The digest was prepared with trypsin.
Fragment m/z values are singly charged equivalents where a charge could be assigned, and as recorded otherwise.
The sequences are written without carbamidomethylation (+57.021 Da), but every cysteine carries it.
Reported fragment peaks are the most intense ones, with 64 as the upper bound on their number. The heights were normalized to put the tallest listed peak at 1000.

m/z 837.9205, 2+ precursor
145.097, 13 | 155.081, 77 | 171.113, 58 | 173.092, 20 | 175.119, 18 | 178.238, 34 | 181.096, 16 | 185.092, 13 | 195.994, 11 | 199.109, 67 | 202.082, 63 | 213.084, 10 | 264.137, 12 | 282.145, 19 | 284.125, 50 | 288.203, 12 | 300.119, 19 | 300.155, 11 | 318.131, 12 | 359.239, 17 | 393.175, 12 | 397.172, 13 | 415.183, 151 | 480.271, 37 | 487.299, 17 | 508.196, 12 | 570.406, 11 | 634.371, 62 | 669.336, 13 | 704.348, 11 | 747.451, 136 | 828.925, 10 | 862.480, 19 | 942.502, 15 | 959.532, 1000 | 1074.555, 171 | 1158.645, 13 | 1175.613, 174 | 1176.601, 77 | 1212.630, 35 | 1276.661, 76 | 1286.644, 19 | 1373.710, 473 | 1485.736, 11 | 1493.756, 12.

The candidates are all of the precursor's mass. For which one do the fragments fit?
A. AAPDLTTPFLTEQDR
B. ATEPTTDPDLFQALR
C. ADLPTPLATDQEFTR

Answer: B
Looking at matched b and y ions, we get 1 for A, 14 for B and 2 for C.

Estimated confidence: 99%
What each peak is:
a2	145.097
b2-H2O	155.081
internal PT-CO	171.113
b2	173.092
y1	175.119
internal PT-H2O	181.096
internal PT	199.109
internal PTT-H2O	282.145
b3-H2O	284.125
y2	288.203
internal TTD-H2O	300.119
internal PTT	300.155
internal TTD	318.131
y3	359.239
internal PTTD	415.183
y8^2	480.271
y4	487.299
y5	634.371
y6	747.451
p-H2O^2	828.925
y7	862.480
y8-NH3	942.502
y8	959.532
y9	1074.555
y10	1175.613
y11	1276.661
y12	1373.710
y13-NH3	1485.736